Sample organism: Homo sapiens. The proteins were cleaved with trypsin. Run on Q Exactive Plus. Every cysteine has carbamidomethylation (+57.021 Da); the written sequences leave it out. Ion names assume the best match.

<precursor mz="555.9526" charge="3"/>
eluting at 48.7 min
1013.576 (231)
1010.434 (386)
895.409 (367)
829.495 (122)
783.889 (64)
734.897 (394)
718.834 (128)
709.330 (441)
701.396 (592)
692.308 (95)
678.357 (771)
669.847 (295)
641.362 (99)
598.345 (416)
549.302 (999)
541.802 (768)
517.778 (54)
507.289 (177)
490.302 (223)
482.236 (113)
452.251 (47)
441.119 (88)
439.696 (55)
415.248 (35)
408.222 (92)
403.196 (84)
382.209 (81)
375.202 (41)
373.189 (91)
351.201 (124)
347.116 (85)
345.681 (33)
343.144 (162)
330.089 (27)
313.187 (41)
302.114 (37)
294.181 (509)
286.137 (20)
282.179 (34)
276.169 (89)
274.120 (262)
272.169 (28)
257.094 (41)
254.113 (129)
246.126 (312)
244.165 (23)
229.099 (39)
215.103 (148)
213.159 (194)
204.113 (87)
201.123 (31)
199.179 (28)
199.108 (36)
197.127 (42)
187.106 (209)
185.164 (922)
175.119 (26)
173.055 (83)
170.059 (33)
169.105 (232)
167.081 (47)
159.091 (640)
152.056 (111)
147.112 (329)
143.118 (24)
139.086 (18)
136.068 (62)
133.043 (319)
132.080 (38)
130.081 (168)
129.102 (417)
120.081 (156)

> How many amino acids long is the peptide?
The peptide is 14 residues long.

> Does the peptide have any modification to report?
Yes, modified as follows: phosphorylation on S5.

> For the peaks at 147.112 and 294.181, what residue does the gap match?
Peak-to-peak difference 147.069; matches phenylalanine (F), residue mass 147.068.

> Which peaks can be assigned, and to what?
147.11 -> y1 +K, 294.18 -> y2 +F, 197.13 -> y3++ +V, 490.30 -> y4 +P, 701.40 -> y6 +PN, 351.20 -> y6++, 829.50 -> y7 +K, 415.25 -> y7++, 1013.58 -> y9 +PS, 507.29 -> y9++, 783.89 -> y13++, 213.16 -> b2 +VL, 373.19 -> b3 +C, 129.10 -> y1-H2O, 276.17 -> y2-H2O, 541.80 -> y10-H3PO4++, 598.35 -> y11-H3PO4++, 678.36 -> y12-H3PO4++, 718.83 -> y12-NH3++, 734.90 -> y13-H3PO4++, 185.16 -> a2, 246.13 -> int(LC-CO), 274.12 -> int(LC), 313.19 -> int(PSK), 408.22 -> int(PNPV), 441.12 -> int(CIS(ph)), 120.08 -> Imm-F, 133.04 -> Imm-C(cam)

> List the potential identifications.
VLCIS(ph)PSKPNPVFK (0.99)

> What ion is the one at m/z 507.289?
m/z 507.289, ion y9++, the last 9 residues (PSKPNPVFK), charge 2+.

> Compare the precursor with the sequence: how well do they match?
Referenced to the computed m/z of 555.9526, the error is -0.1 ppm.